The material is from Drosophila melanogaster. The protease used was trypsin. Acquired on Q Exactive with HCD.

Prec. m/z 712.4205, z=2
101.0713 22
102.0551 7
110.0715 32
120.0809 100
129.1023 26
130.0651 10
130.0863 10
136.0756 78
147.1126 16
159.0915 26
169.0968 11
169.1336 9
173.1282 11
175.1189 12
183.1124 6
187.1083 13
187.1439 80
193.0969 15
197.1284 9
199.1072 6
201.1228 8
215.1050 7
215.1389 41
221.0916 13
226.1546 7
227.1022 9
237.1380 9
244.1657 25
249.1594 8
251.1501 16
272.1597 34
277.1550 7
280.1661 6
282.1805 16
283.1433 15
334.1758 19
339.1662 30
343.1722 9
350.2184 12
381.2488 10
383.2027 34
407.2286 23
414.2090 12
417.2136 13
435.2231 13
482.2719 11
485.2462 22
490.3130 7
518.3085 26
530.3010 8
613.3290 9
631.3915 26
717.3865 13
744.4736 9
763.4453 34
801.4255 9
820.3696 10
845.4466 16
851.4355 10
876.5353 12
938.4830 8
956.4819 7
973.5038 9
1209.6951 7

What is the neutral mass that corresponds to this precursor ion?
Subtract 1.00728 from the m/z and multiply the result by 2: 1422.826 Da.

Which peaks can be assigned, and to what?
187.14 -> a2; 136.08 -> imm Y; 215.14 -> b2; 763.45 -> y7; 383.20 -> y3; 272.16 -> b3; 110.07 -> imm H; 518.31 -> int. PAIVH; 631.39 -> int. PAIVHI; 244.17 -> a3; 407.23 -> a4; 334.18 -> int. LGY; 282.18 -> int. LPA; 417.21 -> b4-H2O; 435.22 -> b4; 876.54 -> y8; 350.22 -> int. IVH; 482.27 -> y4; 381.25 -> int. PAIV; 197.13 -> b2-H2O; 530.30 -> b5-H2O; 1209.70 -> y11

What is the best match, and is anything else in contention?
TLGYILPAIVHIN
Match confidence: 0.99

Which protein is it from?
ATP-dependent RNA helicase p62 (Rm62, P19109), residues 332 to 344 (other genes whose proteins hold it: 1).

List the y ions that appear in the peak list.
y3, y4, y7, y8 and y11.

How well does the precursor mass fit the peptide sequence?
Theoretical m/z = 712.4190, thus error = +2.1 ppm.

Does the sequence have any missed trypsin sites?
Zero missed sites.